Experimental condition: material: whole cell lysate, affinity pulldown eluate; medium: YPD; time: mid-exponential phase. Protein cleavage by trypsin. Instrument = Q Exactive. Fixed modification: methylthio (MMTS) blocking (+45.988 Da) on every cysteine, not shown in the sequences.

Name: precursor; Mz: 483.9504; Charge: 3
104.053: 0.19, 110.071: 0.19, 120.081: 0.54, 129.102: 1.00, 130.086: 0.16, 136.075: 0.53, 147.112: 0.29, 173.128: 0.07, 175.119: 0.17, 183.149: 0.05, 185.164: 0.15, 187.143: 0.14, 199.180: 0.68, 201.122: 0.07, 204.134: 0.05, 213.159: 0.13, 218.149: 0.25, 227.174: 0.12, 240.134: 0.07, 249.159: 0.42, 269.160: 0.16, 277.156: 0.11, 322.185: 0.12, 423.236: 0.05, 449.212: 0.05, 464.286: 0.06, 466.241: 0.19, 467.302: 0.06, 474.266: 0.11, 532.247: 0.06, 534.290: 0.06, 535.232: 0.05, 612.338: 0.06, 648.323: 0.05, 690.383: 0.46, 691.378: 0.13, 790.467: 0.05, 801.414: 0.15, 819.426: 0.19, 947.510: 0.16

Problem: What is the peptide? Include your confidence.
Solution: {"LLYLKEPEFVAK": "99%"}

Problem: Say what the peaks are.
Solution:
mz,ion
129.10,y1-H2O+
199.18,a2+
120.08,immonium F
136.08,immonium Y
690.38,y6+
249.16,internal LY-CO
147.11,y1+
218.15,y2+
819.43,y7+
947.51,y8+
130.09,y1-NH3+
801.41,y7-H2O+
227.17,b2+
474.27,y8++
277.16,internal LY
201.12,y2-NH3+
612.34,y10++
534.29,internal YLKE
464.29,y4+

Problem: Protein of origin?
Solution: Ras GTPase-activating-like protein IQG1 (IQG1, Q12280), residues 846 to 857.